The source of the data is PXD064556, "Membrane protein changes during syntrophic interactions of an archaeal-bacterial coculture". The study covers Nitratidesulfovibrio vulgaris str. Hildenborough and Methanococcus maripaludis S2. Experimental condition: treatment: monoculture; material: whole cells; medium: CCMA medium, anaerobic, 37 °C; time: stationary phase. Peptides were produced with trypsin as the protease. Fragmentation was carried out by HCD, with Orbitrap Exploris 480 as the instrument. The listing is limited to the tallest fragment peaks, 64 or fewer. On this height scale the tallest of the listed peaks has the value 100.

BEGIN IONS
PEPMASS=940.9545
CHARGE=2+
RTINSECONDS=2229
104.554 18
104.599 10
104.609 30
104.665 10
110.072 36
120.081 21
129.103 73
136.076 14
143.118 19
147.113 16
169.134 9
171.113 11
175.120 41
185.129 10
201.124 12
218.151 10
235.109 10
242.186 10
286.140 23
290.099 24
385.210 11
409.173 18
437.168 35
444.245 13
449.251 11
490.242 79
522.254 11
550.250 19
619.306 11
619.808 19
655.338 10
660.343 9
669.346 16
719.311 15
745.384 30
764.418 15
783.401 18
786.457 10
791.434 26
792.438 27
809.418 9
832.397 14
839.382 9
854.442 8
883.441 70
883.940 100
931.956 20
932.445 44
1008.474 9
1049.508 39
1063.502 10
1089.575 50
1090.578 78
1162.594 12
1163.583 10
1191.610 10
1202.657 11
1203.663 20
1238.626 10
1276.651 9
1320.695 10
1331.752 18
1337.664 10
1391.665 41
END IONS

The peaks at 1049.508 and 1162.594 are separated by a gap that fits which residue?
For a gap of 113.086, the match is leucine or isoleucine (L/I), with residue mass 113.084.

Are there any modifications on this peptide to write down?
None to report.

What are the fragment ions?
175.120: y1, 490.242: y3, 1049.508: y8, 1162.594: y9, 745.384: y12²⁺, 883.441: y14²⁺, 719.311: b6, 832.397: b7, 1391.665: b12, 235.109: a2, 931.956: precursor-H2O²⁺, 932.445: precursor-NH3²⁺, 120.081: imm. F, 883.940: y14²⁺+i

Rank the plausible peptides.
DFEGNRIPLSFDWER
Match probability: 99%
Another precursor seems to contribute: SSDFIKIPIDHFFSVK, 2+, precursor 940.50. Ions: 147.113: y1, 290.099: b3, 437.168: b4, 550.250: b5, 791.434: b7, 1089.575: y9, 1202.657: y10